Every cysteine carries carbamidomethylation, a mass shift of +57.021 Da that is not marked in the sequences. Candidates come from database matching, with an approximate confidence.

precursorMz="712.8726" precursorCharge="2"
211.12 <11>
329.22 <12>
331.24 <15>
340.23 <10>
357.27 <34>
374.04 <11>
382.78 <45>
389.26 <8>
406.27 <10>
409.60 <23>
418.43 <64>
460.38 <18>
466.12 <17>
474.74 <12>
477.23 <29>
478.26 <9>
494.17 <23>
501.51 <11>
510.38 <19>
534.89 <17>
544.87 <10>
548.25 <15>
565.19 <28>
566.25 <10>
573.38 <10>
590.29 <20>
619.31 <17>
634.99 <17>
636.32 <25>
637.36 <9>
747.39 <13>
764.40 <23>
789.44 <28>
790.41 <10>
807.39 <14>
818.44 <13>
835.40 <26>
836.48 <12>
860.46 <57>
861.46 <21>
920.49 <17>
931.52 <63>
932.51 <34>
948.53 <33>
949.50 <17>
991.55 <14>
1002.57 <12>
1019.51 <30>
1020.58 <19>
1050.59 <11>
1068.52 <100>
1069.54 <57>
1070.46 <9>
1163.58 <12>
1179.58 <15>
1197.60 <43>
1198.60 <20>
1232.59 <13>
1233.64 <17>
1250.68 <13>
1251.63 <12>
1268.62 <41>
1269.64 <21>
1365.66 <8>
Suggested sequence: RAEHAAQALASGSR
Estimated confidence: 0.99
Other contenders: nothing close
PTMs: none
Mass error: +1.8 ppm
Stretches of unproven order: S11-G12
Explained peaks:
y4 406.27
y6 +LA 590.29
y7(2+) +A 331.24
y8 +Q 789.44
y9 +A 860.46
y10 +A 931.52
y11 +H 1068.52
y11(2+) 534.89
y12 +E 1197.60
y13 +A 1268.62
y13(2+) 634.99
b3 +RAE 357.27
b4 +H 494.17
b5 +A 565.19
b6 +A 636.32
b7 +Q 764.40
b7(2+) 382.78
b8 +A 835.40
b8(2+) 418.43
b9 +L 948.53
b10 +A 1019.51
b10(2+) 510.38
b12 +SG 1163.58
b13 +S 1250.68
y11-18 1050.59
y12-18 1179.58
b2-17 211.12
b3-17 340.23
b5-17 548.25
b6-17 619.31
b7-17 747.39
b8-17 818.44
b10-17 1002.57
b13-18 1232.59
b13-17 1233.64
a3 329.22
a8 807.39
a9 920.49
a10 991.55
y5 or b4-17 477.23
b5 iso1 566.25
b6 iso1 637.36
y8 iso1 790.41
b8 iso1 836.48
y9 iso1 861.46
y10 iso1 932.51
b9 iso1 949.50
b10 iso1 1020.58
y11 iso1 1069.54
y12 iso1 1198.60
y13 iso1 1269.64

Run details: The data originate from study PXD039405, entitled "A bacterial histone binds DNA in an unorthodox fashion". Experimental condition: organism: Bdellovibrio bacteriovorus; material: cells; extract: sucrose gradient top fraction (soluble cytosolic proteins); method: LTQ Orbitrap Velos, CID, 120 min stepped gradient. Digest: trypsin. Which fragmentation method? CID. The fragment scans are low resolution (about ±0.5 m/z).